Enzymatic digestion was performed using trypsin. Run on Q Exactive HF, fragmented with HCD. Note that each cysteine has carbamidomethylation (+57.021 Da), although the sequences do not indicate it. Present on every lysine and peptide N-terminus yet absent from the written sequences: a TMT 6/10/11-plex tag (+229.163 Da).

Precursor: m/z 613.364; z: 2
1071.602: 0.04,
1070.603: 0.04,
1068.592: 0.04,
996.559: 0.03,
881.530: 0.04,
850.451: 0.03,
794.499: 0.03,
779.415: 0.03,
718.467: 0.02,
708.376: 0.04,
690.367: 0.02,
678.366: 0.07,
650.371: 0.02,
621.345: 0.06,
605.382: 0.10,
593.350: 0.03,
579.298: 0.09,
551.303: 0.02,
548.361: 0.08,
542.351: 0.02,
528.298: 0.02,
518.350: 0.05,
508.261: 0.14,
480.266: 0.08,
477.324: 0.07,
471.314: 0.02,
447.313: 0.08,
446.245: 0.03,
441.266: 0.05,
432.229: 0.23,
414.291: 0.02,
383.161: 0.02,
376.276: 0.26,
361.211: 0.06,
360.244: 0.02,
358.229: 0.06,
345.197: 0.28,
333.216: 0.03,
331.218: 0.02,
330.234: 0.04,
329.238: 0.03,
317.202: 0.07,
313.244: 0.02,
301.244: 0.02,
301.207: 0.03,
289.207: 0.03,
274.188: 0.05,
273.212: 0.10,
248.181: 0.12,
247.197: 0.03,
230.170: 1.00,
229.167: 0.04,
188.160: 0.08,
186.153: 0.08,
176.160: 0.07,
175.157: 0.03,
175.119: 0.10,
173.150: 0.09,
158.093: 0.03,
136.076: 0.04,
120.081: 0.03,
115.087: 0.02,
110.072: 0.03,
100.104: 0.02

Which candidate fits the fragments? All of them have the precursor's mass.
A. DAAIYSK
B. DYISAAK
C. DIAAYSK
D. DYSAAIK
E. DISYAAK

Select B (DYISAAK). b and y ions matched to peaks: 5 for A, 13 for B, 5 for C, 7 for D and 9 for E.

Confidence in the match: 99%
Peak identities: 136.076 is immonium Y | 230.170 is whole tag | 317.202 is a1 | 345.197 is b1 | 376.276 is y1 | 441.266 is y6²⁺ | 447.313 is y2 | 480.266 is a2 | 508.261 is b2 | 518.350 is y3 | 593.350 is a3 | 605.382 is y4 | 621.345 is b3 | 690.367 is b4-H2O | 708.376 is b4 | 718.467 is y5 | 779.415 is b5 | 850.451 is b6 | 881.530 is y6